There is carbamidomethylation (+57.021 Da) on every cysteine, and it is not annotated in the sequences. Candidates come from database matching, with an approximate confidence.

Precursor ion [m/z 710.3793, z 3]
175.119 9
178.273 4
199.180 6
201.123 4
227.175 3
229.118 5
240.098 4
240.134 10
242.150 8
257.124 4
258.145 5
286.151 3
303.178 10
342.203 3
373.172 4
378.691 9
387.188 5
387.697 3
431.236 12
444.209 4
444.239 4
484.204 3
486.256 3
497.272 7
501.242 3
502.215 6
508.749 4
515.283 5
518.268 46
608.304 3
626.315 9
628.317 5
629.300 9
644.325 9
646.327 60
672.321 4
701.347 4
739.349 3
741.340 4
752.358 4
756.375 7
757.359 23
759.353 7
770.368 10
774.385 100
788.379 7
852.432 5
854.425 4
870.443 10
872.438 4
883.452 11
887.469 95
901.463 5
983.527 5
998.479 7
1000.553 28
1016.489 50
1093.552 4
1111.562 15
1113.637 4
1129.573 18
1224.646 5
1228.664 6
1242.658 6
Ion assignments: 774.385 is y6, 887.469 is y7, 646.327 is y5, 1016.489 is b10, 518.268 is y4, 1000.553 is y8, 757.359 is y6-NH3, 1129.573 is b11, 1111.562 is b11-H2O, 431.236 is y3, 883.452 is b9-H2O, 303.178 is y2, 240.134 is b3-H2O, 870.443 is y7-NH3, 770.368 is b8-H2O, 626.315 is b6-H2O, 175.119 is y1, 378.691 is y6-H2O 2+, 629.300 is y5-NH3, 644.325 is b6, 242.150 is internal IQ, 998.479 is b10-H2O, 756.375 is y6-H2O, 497.272 is b5-H2O, 788.379 is b8, 1228.664 is y10, 199.180 is internal II-CO, 1242.658 is b12, 515.283 is b5, 258.145 is b3, 983.527 is y8-NH3, 1224.646 is b12-H2O, 229.118 is internal ID, 387.188 is internal SK[Acetyl]E, 628.317 is y5-H2O, 901.463 is b9, 201.123 is internal SI, 1113.637 is y9, 373.172 is internal GSID, 257.124 is internal QQ, 508.749 is b10 2+, 444.209 is internal SK[Acetyl]EG, 444.239 is y7 2+, 701.347 is b7, 227.175 is internal II, 387.697 is y6 2+, 286.151 is y2-NH3, 501.242 is y4-NH3, 342.203 is internal IDI, 486.256 is internal VSK[Acetyl]E
Rank 1: ASVSK[Acetyl]EGSIDIIIQQSQQR, 80%
Neutral mass: 2128.116 Da

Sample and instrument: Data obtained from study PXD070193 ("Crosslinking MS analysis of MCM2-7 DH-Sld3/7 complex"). The sample derives from Saccharomyces cerevisiae. Experimental condition: run type: fraction series; material: purified MCM2-7 double hexamer-Sld3/Sld7 protein complex; treatment: BS3 crosslinking; dose: 5 mM BS3; extract: tryptic peptides, size exclusion enriched crosslinked peptides; fraction: SEC fraction 10. The digest was prepared with trypsin. The instrument in this experiment was Orbitrap Fusion Lumos.